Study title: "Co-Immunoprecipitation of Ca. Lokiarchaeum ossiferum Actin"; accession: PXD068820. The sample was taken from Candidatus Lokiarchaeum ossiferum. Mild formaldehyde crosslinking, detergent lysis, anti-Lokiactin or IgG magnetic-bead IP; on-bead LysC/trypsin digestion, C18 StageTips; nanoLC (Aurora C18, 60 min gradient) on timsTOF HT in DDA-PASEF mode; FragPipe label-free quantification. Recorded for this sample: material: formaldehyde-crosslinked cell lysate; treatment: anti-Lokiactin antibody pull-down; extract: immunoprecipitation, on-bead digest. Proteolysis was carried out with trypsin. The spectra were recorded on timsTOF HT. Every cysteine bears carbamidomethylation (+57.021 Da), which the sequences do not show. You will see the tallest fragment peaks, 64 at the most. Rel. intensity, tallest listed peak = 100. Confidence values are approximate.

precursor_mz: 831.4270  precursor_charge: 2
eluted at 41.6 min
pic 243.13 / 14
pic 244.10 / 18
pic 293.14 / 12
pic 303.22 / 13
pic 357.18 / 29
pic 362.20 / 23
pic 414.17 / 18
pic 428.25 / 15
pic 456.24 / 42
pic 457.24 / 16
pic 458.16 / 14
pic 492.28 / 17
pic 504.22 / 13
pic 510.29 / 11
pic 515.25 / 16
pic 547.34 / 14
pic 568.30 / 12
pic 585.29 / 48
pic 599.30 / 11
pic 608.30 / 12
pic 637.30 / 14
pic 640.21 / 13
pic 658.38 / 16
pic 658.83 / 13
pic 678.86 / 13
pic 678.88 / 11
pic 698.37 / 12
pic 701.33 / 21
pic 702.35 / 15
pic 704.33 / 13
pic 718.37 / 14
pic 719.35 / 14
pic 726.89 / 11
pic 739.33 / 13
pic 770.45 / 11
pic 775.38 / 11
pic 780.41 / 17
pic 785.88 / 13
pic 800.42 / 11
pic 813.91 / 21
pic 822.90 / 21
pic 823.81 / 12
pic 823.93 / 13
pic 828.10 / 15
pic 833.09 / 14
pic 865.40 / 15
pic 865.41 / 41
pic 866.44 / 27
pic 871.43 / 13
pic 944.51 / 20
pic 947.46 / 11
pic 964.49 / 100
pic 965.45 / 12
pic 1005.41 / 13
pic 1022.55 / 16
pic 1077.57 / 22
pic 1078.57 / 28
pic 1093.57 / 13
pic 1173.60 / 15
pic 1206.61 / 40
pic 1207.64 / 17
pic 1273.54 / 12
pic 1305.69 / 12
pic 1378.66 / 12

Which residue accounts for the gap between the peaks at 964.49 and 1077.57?
Delta = 113.08; match: leucine or isoleucine (L/I) (residue mass 113.08).

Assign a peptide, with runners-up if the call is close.
IENVEIVFNNQSQK
Probability correct: 0.99

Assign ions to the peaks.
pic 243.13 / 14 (?)
pic 244.10 / 18 (?)
pic 293.14 / 12 (?)
pic 303.22 / 13 (?)
pic 357.18 / 29 (b3)
pic 362.20 / 23 (y3)
pic 414.17 / 18 (?)
pic 428.25 / 15 (a4)
pic 456.24 / 42 (b4)
pic 457.24 / 16 (?)
pic 458.16 / 14 (?)
pic 492.28 / 17 (?)
pic 504.22 / 13 (internal FNNQ)
pic 510.29 / 11 (?)
pic 515.25 / 16 (?)
pic 547.34 / 14 (?)
pic 568.30 / 12 (?)
pic 585.29 / 48 (b5)
pic 599.30 / 11 (?)
pic 608.30 / 12 (?)
pic 637.30 / 14 (?)
pic 640.21 / 13 (?)
pic 658.38 / 16 (?)
pic 658.83 / 13 (?)
pic 678.86 / 13 (?)
pic 678.88 / 11 (?)
pic 698.37 / 12 (b6)
pic 701.33 / 21 (y6-17)
pic 702.35 / 15 (?)
pic 704.33 / 13 (?)
pic 718.37 / 14 (?)
pic 719.35 / 14 (?)
pic 726.89 / 11 (?)
pic 739.33 / 13 (?)
pic 770.45 / 11 (?)
pic 775.38 / 11 (?)
pic 780.41 / 17 (b7-17)
pic 785.88 / 13 (?)
pic 800.42 / 11 (?)
pic 813.91 / 21 (?)
pic 822.90 / 21 (prec-17^2)
pic 823.81 / 12 (?)
pic 823.93 / 13 (?)
pic 828.10 / 15 (?)
pic 833.09 / 14 (?)
pic 865.40 / 15 (?)
pic 865.41 / 41 (y7)
pic 866.44 / 27 (?)
pic 871.43 / 13 (?)
pic 944.51 / 20 (b8)
pic 947.46 / 11 (y8-17)
pic 964.49 / 100 (y8)
pic 965.45 / 12 (?)
pic 1005.41 / 13 (?)
pic 1022.55 / 16 (?)
pic 1077.57 / 22 (y9)
pic 1078.57 / 28 (y9+i)
pic 1093.57 / 13 (?)
pic 1173.60 / 15 (?)
pic 1206.61 / 40 (y10)
pic 1207.64 / 17 (?)
pic 1273.54 / 12 (?)
pic 1305.69 / 12 (y11)
pic 1378.66 / 12 (?)

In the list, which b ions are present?
b3, b4, b5, b6 and b8.

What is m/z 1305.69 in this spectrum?
m/z 1305.69, ion y11, the last 11 residues (VEIVFNNQSQK), charge 1+.

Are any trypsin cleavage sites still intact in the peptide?
No missed cleavages.

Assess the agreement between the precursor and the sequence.
The deviation from the calculated m/z of 831.4283 is -1.6 ppm.